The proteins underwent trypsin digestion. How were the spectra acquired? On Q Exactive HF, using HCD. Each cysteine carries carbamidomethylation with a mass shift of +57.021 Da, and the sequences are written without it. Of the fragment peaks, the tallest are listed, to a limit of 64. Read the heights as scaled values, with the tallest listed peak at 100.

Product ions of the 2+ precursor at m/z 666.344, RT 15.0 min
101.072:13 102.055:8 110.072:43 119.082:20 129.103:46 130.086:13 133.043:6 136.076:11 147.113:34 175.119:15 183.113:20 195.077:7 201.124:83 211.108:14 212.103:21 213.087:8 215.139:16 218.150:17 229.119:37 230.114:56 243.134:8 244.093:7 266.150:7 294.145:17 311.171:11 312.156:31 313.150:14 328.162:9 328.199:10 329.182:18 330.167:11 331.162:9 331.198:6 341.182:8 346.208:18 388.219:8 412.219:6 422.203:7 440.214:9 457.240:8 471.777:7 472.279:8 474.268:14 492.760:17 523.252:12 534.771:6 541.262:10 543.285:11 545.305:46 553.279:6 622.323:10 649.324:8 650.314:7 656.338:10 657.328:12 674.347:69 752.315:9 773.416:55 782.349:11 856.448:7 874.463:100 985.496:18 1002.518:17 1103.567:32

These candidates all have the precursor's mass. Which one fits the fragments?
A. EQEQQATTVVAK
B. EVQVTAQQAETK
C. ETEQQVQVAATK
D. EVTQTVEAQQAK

EVTQTVEAQQAK, listed as D. The counts of b and y ions that match are 2 for A, 3 for B, 1 for C and 12 for D.

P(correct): 0.99
Assigned peaks: 101.072 (Imm-Q) | 102.055 (a1) | 129.103 (y1-H2O) | 130.086 (y1-NH3) | 147.113 (y1) | 201.124 (a2) | 211.108 (b2-H2O) | 212.103 (internal TQ-H2O) | 218.150 (y2) | 229.119 (b2) | 230.114 (internal TQ) | 312.156 (b3-H2O) | 313.150 (internal TQT-H2O) | 328.162 (internal AQQ) | 328.199 (y3-H2O) | 329.182 (y3-NH3) | 330.167 (b3) | 331.162 (internal TQT) | 346.208 (y3) | 440.214 (b4-H2O) | 457.240 (y4-NH3) | 474.268 (y4) | 492.760 (y9-H2O++) | 541.262 (b5-H2O) | 543.285 (y10-H2O++) | 545.305 (y5) | 656.338 (y6-H2O) | 674.347 (y6) | 773.416 (y7) | 856.448 (y8-H2O) | 874.463 (y8) | 985.496 (y9-NH3) | 1002.518 (y9) | 1103.567 (y10)